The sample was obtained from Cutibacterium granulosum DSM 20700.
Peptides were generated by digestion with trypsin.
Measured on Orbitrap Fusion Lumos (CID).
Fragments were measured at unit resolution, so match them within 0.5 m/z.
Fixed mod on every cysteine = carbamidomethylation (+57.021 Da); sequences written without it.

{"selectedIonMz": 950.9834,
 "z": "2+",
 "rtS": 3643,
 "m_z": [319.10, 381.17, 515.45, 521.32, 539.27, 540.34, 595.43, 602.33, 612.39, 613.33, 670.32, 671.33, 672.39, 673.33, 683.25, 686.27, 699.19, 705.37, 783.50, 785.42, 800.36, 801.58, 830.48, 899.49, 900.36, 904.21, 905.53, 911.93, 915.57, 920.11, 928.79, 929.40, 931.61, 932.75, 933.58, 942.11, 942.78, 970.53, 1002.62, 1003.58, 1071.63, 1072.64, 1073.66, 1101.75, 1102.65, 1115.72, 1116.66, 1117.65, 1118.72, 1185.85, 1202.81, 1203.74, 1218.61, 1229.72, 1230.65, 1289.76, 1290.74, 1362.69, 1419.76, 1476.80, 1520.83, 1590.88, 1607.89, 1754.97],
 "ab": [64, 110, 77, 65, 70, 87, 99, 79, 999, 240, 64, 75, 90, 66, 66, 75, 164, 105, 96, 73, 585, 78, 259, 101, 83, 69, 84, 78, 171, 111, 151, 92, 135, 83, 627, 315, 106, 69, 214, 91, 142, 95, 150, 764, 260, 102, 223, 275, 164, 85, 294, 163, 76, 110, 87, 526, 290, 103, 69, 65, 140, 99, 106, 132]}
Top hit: RGVLAN(deam)AFTAVTCGTSFK [98%]
Mods: deamidation on N6
Molecular formula: C83H133N23O26S
Mass error: +0.5 ppm
Explained intensity: 64%
Backbone bonds with an ion: 12 of 17
Measured neutral mass: 1899.952 Da
Labelled peaks:
ion	m/z
b6	612.39
b11	1101.75
y7	800.36
y12	1289.76
prec-H2O++	942.11
b12	1202.81
y12 isotope	1290.74
b11 isotope	1102.65
b8	830.48
b6 isotope	613.33
b10	1002.62
b12 isotope	1203.74
a11	1073.66
y10	1071.63
b15	1520.83
b9	931.61
b17	1754.97
y3	381.17
b16	1607.89
b13	1362.69
y8	899.49
b16-NH3	1590.88
b6-NH3	595.43
y7-NH3	783.50
y10 isotope	1072.64
b10 isotope	1003.58
b9 isotope	932.75
y11	1218.61
y5	539.27
b14	1419.76
y9	970.53
y5-H2O	521.32